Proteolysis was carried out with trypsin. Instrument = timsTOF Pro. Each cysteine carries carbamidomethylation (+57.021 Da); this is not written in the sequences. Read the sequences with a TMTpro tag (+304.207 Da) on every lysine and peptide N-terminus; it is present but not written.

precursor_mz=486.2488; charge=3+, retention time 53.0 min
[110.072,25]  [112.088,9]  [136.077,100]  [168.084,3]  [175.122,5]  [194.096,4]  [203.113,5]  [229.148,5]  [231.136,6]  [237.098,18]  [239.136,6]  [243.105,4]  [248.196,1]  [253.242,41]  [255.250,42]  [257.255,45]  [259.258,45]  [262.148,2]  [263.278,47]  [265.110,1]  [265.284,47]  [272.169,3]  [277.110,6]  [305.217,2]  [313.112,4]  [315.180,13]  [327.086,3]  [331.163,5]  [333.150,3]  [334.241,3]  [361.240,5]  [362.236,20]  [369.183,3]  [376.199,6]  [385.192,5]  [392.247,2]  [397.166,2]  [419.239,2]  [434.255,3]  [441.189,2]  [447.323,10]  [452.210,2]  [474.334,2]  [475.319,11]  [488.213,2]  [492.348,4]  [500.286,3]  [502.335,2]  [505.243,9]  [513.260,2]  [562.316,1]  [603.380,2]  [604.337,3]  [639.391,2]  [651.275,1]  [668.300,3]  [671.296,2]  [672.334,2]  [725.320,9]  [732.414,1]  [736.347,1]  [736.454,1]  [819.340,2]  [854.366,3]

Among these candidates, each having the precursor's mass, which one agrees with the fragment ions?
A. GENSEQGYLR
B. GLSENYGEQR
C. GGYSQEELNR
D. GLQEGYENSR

Answer D: GLQEGYENSR. In terms of matched b and y ions, the counts are 2 for A, 3 for B, 2 for C and 11 for D.

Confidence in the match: very strong
Peak annotations: 175.12 y1 | 262.15 y2 | 376.20 y3 | 505.24 y4 | 668.30 y5 | 725.32 y6 | 854.37 y7 | 362.24 b1 | 475.32 b2 | 603.38 b3 | 732.41 b4 | 488.21 y4-17 | 651.28 y5-17 | 334.24 a1 | 447.32 a2 | 112.09 imm R-17 | 136.08 imm Y | 305.22 whole tag